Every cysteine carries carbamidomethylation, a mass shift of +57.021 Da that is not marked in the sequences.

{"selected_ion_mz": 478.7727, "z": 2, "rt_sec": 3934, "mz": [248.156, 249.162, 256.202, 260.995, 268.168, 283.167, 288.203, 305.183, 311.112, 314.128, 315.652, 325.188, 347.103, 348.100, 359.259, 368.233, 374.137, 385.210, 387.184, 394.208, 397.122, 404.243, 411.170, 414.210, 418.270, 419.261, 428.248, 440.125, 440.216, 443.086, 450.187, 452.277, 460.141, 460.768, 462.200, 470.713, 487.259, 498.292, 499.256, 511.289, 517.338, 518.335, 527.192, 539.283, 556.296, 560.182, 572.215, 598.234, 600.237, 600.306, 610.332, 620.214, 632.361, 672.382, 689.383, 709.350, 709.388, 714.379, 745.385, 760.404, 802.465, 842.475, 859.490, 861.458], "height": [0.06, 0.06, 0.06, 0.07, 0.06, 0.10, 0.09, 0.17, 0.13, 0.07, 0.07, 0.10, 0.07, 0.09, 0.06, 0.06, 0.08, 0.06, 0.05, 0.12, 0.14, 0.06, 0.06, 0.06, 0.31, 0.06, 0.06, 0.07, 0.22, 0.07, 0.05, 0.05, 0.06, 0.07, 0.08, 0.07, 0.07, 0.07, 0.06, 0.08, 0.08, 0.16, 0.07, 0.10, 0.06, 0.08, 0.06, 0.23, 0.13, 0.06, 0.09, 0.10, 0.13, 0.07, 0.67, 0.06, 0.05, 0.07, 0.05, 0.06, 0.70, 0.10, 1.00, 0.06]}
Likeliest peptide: PGIGDVLGTK (high, 99%)
PTMs: none
Theoretical neutral mass: 955.5338 Da
Precursor mass error: -3.1 ppm
Explained intensity: 51%
Measured neutral mass: 955.531 Da
Peptide ends: one end was not made by the enzyme
Stretches of unproven order: T9-K10
Identified fragments: y2 at 248.16; b3 at 268.17; y3 at 305.18; b4 at 325.19; internal IGDV at 385.21; y4 at 418.27; b5 at 440.22; a6 at 511.29; y5 at 517.34; b6 at 539.28; y6 at 632.36; y7 at 689.38; b8 at 709.39; y8 at 802.47; y9-NH3 at 842.48; y9 at 859.49

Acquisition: This sample is of Adineta vaga origin. The sample: material: whole animal soluble protein extract. The proteins were cleaved with trypsin. Instrument used: timsTOF Pro.